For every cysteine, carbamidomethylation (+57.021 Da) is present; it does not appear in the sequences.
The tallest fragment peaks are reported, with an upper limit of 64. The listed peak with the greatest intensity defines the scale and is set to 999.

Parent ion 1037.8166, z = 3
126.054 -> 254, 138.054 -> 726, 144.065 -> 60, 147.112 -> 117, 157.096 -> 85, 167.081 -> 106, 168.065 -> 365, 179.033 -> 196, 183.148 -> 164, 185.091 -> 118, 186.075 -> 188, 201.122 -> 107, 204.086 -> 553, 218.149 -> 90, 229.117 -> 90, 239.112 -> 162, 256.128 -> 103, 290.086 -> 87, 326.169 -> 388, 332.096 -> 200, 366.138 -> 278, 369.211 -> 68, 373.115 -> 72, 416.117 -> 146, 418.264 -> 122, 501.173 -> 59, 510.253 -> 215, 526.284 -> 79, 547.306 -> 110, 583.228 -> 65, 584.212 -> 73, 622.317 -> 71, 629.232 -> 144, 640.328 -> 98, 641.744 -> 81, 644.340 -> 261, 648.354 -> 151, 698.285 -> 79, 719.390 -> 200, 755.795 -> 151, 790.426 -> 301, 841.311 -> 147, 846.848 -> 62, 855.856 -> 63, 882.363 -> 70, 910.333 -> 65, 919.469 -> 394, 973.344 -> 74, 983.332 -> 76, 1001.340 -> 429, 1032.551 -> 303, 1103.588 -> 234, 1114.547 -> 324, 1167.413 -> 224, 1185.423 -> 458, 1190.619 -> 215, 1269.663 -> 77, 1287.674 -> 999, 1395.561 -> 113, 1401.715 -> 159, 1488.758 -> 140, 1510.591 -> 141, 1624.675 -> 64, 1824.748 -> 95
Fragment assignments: [(147.112, "y1 +K"), (218.149, "y2 +A"), (418.264, "y4 +SL"), (547.306, "y5 +E"), (648.354, "y6 +T"), (719.390, "y7 +A"), (790.426, "y8 +A"), (919.469, "y9 +E"), (1032.551, "y10 +L"), (1103.588, "y11 +A"), (1190.619, "y12 +S"), (1287.674, "y13 +P"), (644.340, "y13(2+)"), (1401.715, "y14 +N"), (1488.758, "y15 +S"), (239.112, "b2 +TH"), (629.232, "b5 +TT[Formyl]C"), (841.311, "b7 +PD"), (1001.340, "b8 +C"), (501.173, "b8(2+)"), (1185.423, "b10 +PS"), (641.744, "b11(2+) +P"), (1395.561, "b12 +I"), (698.285, "b12(2+)"), (1510.591, "b13 +D"), (755.795, "b13(2+)"), (855.856, "b15(2+) +LS"), (1824.748, "b16 +N"), (201.122, "y2-NH3"), (1269.663, "y13-H2O"), (983.332, "b8-H2O"), (1167.413, "b10-H2O"), (584.212, "b10-H2O(2+)"), (846.848, "b15-H2O(2+)"), (973.344, "a8"), (157.096, "internal-PS-CO"), (167.081, "internal-PS-H2O"), (185.091, "internal-PS"), (229.117, "internal-ID"), (256.128, "internal-PSA"), (326.169, "internal-PID"), (369.211, "internal-PSAL"), (373.115, "internal-CPD"), (510.253, "internal-PSPID"), (526.284, "internal-PIDLS"), (640.328, "internal-PIDLSN")]
Peptide matches:
* THTT[Formyl]CPDCPSPIDLSNPSALEAATESLAK	toss-up
* THT[Formyl]TCPDCPSPIDLSNPSALEAATESLAK	toss-up

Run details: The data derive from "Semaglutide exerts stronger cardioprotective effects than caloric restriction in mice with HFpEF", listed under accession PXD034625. The sample was sourced from Mus musculus. Experimental condition: material: blood plasma. Digestion was done with trypsin. Ions fragmented via HCD.